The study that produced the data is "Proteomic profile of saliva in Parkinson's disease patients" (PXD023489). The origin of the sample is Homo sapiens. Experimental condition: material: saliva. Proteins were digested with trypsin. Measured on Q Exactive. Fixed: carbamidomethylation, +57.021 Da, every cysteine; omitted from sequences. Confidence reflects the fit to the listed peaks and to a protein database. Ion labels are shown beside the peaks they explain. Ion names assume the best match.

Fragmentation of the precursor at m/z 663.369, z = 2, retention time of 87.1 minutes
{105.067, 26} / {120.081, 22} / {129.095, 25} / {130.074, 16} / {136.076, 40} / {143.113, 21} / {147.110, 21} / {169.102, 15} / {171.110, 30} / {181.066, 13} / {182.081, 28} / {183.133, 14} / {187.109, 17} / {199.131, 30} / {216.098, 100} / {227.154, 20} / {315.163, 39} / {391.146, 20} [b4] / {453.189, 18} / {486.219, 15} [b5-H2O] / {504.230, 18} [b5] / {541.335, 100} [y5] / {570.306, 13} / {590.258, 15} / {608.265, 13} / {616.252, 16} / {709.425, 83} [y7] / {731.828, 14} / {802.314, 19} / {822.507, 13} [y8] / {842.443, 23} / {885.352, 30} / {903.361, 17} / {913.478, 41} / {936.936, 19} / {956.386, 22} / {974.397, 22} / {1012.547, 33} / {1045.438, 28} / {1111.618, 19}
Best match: STSDLIPAPPLSK, probability 0.90
Elemental formula: C59H100N14O20; Calculated mass: 1324.7238 Da; Bond coverage: 4 of 12; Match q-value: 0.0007; From protein: Neutrophil gelatinase-associated lipocalin (LCN2, P80188); Species: Homo sapiens; Neutral mass: 1324.723 Da; Peptide ends: one end was not made by the enzyme; Order taken from the database: S1-D4, P7-A8, P9-K13